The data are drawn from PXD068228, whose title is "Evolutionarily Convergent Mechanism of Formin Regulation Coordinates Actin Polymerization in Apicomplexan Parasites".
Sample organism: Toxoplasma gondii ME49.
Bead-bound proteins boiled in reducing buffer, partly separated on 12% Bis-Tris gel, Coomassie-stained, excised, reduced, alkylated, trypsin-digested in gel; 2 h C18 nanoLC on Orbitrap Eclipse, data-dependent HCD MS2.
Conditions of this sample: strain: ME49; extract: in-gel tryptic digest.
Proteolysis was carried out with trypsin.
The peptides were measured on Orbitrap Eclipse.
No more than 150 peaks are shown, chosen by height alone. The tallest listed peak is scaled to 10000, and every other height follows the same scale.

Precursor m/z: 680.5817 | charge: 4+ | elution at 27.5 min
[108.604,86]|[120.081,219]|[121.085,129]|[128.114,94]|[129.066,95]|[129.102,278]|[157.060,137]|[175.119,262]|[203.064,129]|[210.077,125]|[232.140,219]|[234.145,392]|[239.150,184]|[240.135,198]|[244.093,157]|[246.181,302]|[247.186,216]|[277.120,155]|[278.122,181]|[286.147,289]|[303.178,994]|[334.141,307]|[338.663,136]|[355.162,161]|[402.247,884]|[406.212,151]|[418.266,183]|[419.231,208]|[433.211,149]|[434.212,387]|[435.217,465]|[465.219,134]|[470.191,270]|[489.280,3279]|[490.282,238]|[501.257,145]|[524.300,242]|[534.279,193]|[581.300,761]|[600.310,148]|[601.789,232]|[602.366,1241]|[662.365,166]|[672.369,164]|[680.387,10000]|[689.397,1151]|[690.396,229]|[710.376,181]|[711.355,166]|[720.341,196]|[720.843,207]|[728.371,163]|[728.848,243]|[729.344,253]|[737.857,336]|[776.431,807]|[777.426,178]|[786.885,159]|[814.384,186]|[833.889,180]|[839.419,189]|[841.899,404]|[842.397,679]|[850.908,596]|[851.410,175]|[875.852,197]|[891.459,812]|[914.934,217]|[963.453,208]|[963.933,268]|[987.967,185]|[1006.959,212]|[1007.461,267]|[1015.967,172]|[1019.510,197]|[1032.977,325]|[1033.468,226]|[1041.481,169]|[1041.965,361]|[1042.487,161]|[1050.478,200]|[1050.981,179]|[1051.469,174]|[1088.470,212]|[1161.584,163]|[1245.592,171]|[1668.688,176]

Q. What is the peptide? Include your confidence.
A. QKGNATQQGPPHETPEQDSSLSVAGR
Confidence in the match: 0.99

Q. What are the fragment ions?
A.
120.081 → b2-H2O++
129.066 → int AG
175.119 → y1
232.140 → y2
239.150 → b2-H2O
240.135 → b2-NH3
244.093 → int QD
286.147 → y3-NH3
303.178 → y3
355.162 → int PEQ
402.247 → y4
470.191 → int PEQD
489.280 → y5
490.282 → y5 isotope
501.257 → y10-H2O++
600.310 → b6
602.366 → y6
672.369 → y7-NH3
689.397 → y7
690.396 → y7 isotope
728.371 → b7
728.848 → b14-H2O++
729.344 → b14-NH3++
737.857 → b14++
776.431 → y8
841.899 → b16-H2O++
842.397 → b16-NH3++
850.908 → b16++
851.410 → b16++ isotope
891.459 → y9
914.934 → b17++
963.453 → b18-H2O++
963.933 → b18-NH3++
987.967 → y19-NH3++
1006.959 → b19-H2O++
1007.461 → b19-H2O++ isotope
1015.967 → b19++
1019.510 → y10
1050.478 → b20-H2O++
1050.981 → b20-H2O++ isotope